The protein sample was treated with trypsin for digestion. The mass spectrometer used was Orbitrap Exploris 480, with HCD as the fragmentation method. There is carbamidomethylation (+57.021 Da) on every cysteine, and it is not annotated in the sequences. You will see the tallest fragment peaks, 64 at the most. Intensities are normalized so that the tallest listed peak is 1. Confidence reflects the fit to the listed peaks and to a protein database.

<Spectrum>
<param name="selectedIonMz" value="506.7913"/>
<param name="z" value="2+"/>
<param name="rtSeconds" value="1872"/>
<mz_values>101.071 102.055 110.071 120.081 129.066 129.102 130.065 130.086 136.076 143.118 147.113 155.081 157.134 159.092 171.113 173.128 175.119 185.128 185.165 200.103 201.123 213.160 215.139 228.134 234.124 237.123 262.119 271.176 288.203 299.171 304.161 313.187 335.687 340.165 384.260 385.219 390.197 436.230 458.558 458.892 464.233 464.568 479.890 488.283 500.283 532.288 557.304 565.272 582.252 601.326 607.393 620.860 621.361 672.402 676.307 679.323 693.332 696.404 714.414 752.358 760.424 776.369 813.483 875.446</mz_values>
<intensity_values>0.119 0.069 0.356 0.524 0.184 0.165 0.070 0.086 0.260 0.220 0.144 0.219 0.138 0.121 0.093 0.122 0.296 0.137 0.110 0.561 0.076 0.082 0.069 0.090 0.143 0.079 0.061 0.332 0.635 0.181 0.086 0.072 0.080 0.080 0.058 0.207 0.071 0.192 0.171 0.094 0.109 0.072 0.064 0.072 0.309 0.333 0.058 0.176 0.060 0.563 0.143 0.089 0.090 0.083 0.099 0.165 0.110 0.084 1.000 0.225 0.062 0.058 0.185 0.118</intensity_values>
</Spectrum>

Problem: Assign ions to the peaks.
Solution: {"y1": 175.119, "y2": 288.203, "y4": 500.283, "y5": 601.326, "y6": 714.414, "y7": 813.483, "b2": 129.066, "b3": 200.103, "b4": 299.171, "y2-NH3": 271.176, "y3-H2O": 385.219, "y6-H2O": 696.404, "a2": 101.071, "internal AV-CO": 143.118, "internal AV": 171.113, "internal VL-CO": 185.165, "internal VL": 213.160, "internal LT": 215.139, "internal GAV": 228.134}

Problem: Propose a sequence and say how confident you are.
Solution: AGAVLTPDLR
Probability: 0.99
Likely interfering peptide: RLDFM[Oxidation]M[Oxidation]QEFNR/3 at m/z 506.90, with y3 436.230, b4 532.288, y4 565.272, b5 679.323, y5 693.332